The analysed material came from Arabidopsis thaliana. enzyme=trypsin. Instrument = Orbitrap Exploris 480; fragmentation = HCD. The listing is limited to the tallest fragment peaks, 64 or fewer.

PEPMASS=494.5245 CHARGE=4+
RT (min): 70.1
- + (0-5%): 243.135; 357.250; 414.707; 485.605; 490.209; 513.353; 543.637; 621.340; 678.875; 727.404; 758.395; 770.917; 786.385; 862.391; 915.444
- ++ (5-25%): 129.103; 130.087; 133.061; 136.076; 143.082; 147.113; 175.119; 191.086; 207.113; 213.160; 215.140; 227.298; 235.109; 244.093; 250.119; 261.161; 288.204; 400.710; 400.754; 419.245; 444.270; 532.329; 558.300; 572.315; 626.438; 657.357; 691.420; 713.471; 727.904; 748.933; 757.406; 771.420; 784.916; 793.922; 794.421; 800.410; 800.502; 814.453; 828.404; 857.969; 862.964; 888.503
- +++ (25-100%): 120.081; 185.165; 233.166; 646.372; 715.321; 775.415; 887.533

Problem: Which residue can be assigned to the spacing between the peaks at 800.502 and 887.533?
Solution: The two peaks differ by 87.031; this matches serine (S), residue mass 87.032.

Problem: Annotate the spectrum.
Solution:
120.081  F immonium
129.103  y1-H2O
130.087  y1-NH3
147.113  y1
207.113  int FS-CO
233.166  a2
235.109  int FS
261.161  b2
357.250  y3
400.754  y7 2+
444.270  y8 2+
490.209  int SMDR
513.353  y4
572.315  y16 3+
621.340  y17 3+
626.438  y5
691.420  y13 2+
713.471  y6
748.933  y14 2+
800.502  y7
814.453  y15 2+
857.969  y16 2+
887.533  y8

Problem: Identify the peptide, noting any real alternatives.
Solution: LFSMDRPAGLSSSLRPLK (0.99)